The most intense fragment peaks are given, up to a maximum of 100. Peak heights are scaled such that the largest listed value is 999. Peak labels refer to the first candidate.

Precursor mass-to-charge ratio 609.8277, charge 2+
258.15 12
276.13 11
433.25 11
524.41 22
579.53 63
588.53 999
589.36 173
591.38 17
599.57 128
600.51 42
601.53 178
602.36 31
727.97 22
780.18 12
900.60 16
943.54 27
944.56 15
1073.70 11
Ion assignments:
433.25  b3
943.54  b7
944.56  b7 M+1
Putative peptide: RFEK(carb)PLEEK (25%) or (carb)-RFEKPLEEK (5%) or something else (70%)

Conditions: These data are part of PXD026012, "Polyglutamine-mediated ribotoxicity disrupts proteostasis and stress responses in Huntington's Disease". Species in the dataset: Homo sapiens and Mus musculus. Sample conditions: method: CID, ion trap MS/MS peak list (MaxQuant). Cleaved with trypsin. Low-resolution MS/MS; allow 0.5 m/z on fragment masses.